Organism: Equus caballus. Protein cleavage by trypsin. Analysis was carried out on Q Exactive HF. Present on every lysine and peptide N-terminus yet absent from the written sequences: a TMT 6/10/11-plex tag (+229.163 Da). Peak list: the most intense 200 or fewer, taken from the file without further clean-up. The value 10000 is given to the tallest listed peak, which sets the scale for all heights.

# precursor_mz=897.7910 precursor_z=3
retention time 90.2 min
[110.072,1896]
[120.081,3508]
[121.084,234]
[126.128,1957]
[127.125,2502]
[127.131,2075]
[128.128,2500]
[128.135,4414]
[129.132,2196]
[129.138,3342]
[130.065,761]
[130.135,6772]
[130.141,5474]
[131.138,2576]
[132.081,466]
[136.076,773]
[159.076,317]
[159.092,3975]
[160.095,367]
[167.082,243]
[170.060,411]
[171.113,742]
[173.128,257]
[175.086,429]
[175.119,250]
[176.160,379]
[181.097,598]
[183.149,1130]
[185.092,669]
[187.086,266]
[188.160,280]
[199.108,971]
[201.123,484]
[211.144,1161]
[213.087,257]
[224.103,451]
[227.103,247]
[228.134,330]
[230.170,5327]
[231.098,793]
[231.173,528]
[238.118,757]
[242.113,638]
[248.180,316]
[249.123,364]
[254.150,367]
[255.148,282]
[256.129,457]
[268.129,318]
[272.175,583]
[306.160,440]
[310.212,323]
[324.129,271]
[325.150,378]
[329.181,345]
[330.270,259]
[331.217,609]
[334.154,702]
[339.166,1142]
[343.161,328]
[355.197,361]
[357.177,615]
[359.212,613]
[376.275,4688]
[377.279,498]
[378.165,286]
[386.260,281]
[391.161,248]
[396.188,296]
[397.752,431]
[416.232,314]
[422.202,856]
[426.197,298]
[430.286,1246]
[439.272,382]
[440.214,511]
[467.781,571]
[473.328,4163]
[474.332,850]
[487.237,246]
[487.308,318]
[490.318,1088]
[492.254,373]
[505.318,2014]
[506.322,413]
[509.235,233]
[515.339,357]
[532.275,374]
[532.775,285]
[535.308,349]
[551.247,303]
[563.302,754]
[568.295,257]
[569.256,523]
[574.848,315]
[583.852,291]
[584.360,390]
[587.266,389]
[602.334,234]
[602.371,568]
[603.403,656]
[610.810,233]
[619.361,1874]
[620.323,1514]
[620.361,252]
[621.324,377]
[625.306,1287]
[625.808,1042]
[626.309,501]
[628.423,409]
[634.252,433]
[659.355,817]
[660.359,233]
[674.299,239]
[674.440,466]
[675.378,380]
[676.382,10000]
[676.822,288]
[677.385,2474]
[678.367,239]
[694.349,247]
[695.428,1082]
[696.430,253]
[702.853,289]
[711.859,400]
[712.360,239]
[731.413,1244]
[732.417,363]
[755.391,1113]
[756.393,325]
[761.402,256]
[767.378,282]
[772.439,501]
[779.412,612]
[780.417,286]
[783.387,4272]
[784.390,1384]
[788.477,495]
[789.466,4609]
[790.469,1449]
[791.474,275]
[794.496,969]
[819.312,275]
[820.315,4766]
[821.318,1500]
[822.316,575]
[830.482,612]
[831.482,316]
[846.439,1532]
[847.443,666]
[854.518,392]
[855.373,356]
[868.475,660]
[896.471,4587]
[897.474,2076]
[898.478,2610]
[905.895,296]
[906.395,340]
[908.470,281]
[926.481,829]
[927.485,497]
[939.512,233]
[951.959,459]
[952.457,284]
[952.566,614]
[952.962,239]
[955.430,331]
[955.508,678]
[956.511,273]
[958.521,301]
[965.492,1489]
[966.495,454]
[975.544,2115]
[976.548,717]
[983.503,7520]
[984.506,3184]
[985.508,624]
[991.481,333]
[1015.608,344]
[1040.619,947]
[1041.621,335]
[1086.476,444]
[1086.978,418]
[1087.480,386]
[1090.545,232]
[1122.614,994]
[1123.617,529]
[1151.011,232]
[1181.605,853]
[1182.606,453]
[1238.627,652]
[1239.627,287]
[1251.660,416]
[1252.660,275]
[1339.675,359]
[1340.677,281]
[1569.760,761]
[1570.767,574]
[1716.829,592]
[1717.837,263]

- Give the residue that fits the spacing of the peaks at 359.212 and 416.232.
  A gap of 57.020 fits glycine (G), residue mass 57.021.

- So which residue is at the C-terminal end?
  Lysine, K.

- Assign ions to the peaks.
  376.275 [y1 +K], 505.318 [y2 +E], 619.361 [y3 +N], 676.382 [y4 +G], 789.466 [y5 +L], 975.544 [y6 +W], 1122.614 [y7 +F], 1251.660 [y8 +E], 359.212 [b1 +E], 416.232 [b2 +G], 563.302 [b3 +F], 620.323 [b4 +G], 783.387 [b5 +Y], 983.503 [b7 +LS], 1181.605 [b9 +PT], 1238.627 [b10 +G], 1339.675 [b11 +T], 1569.760 [b13 +TE], 1716.829 [b14 +F], 487.308 [y2-H2O], 659.355 [y4-NH3], 772.439 [y5-NH3], 958.521 [y6-NH3], 965.492 [b7-H2O], 331.217 [a1], 535.308 [a3], 755.391 [a5], 955.508 [a7], 159.076 [int. TG], 167.082 [int. SP-H2O], 171.113 [int. LG], 173.128 [int. LS-CO], 181.097 [int. PT-H2O], 185.092 [int. SP], 199.108 [int. PT], 201.123 [int. LS], 213.087 [int. TE-H2O], 231.098 [int. TE], 238.118 [int. PTG-H2O], 256.129 [int. PTG], 306.160 [int. FW-CO], 334.154 [int. FW], 343.161 [int. SPTG], 357.177 [int. PTGT], 378.165 [int. TEF], 587.266 [int. PTGTTE], 120.081 [imm(F)], 136.076 [imm(Y)], 159.092 [imm(W)], 230.170 [tag ion], 126.128 [reporter ion], 127.125 [reporter ion], 127.131 [reporter ion], 128.128 [reporter ion], 128.135 [reporter ion], 129.132 [reporter ion], 129.138 [reporter ion], 130.135 [reporter ion], 130.141 [reporter ion], 131.138 [reporter ion], 121.084 [imm(F) isotope], 160.095 [imm(W) isotope], 231.173 [tag ion isotope], 377.279 [y1 isotope], 506.322 [y2 isotope], 620.361 [y3 isotope], 621.324 [b4 isotope], 660.359 [y4-NH3 isotope], 677.385 [y4 isotope], 756.393 [a5 isotope], 784.390 [b5 isotope], 790.469 [y5 isotope], 791.474 [y5 2nd isotope], 956.511 [a7 isotope], 966.495 [b7-H2O isotope], 976.548 [y6 isotope], 984.506 [b7 isotope], 985.508 [b7 2nd isotope], 1123.617 [y7 isotope], 1182.606 [b9 isotope], 1239.627 [b10 isotope], 1252.660 [y8 isotope], 1340.677 [b11 isotope], 1570.767 [b13 isotope], 1717.837 [b14 isotope]

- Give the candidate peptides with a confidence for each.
  EGFGYLSPTGTTEFWLGNEK (prob. 0.99)

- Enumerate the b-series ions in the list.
  b1, b2, b3, b4, b5, b7, b9, b10, b11, b13 and b14.